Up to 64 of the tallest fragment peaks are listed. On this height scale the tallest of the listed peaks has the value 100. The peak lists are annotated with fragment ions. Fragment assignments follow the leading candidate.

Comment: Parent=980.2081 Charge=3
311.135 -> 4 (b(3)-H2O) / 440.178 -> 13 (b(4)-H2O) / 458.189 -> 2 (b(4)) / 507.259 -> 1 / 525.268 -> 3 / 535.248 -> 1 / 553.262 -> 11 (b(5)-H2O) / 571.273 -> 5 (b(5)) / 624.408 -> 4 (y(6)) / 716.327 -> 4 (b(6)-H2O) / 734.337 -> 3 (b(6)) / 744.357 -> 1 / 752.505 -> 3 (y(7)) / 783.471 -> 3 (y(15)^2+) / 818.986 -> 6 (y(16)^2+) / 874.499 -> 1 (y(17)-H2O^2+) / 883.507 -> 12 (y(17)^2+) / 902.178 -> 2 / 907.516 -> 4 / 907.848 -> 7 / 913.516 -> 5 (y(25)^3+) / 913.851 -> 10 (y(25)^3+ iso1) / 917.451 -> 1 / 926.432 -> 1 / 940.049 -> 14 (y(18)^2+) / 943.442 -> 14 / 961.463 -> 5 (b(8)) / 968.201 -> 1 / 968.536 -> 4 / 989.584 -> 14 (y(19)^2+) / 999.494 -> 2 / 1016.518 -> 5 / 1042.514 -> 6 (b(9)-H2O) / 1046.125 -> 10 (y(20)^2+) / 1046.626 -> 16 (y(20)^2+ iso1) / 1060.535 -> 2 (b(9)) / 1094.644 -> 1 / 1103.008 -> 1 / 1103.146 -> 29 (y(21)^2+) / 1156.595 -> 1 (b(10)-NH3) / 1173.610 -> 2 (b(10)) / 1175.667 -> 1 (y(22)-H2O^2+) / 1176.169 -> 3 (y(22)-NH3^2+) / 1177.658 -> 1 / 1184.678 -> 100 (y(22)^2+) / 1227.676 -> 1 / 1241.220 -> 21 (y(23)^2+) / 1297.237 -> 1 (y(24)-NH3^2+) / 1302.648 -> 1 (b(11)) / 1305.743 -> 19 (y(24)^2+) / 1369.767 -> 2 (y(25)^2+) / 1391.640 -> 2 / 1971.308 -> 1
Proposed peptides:
- EAQEIYNIVLEAETSAIQAIKPGIPLK, 99%
Molecular formula: C133H220N32O42
Calculated mass: 2937.6063 Da
Mass error: -1.3 ppm
Backbone bonds with an ion: 13 of 26
Precursor neutral mass: 2937.602 Da
Residues whose order the peaks leave open: E1-A2, E13-I20, P22-K27

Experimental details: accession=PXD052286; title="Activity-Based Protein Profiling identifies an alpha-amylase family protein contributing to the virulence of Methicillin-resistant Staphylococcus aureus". The specimen is from Staphylococcus aureus. Live cells labelled with biotinylated probes (2 µM) or DMSO, lysed in RIPA, streptavidin enrichment, on-bead trypsin digestion, C18 cleanup; nanoLC C18 60 min gradient, Orbitrap Exploris 480 DDA Top20; Proteome Discoverer 2.5. Enzymatic digestion was performed using trypsin. How were the ions fragmented? By CID.